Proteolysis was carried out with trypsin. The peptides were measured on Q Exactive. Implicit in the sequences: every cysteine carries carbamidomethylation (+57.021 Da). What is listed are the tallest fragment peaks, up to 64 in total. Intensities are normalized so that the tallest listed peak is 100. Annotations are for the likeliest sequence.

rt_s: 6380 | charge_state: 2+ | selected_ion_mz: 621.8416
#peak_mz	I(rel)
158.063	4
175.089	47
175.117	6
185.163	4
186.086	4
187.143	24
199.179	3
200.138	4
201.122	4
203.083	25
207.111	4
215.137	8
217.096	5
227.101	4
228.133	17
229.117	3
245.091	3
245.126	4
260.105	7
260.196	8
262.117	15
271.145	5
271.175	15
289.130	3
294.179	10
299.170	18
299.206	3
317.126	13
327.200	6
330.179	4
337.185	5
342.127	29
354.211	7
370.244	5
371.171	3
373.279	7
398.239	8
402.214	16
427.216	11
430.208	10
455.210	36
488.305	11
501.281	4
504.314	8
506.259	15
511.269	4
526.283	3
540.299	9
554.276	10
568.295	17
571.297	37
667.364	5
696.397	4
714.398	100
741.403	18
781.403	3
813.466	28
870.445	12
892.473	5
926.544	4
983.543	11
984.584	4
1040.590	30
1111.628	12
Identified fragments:
y6: 714.398
a2: 175.089
internal PEDL: 455.210
y10: 1040.590
internal PED: 342.127
y7: 813.466
b2: 203.083
internal AGGL: 299.170
internal GGL: 228.133
internal PEDLI: 568.295
a5: 402.214
b4: 317.126
y11: 1111.628
y4: 488.305
b5: 430.208
y2: 260.196
b3: 260.105
y3: 373.279
internal GGLV: 327.200
internal PE: 227.101
internal AGG: 186.086
b6-H2O: 511.269
internal DL-CO: 201.122
y8: 926.544
a4: 289.130
internal DL: 229.117
Candidate peptides:
#1 MAGGLVPEDLIK, 99%
Formula: C55H95N13O17S; Precursor mass error: -0.3 ppm; Explained intensity: 60%; Backbone bonds with an ion: 9 of 11; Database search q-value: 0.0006; Neutral mass: 1241.669 Da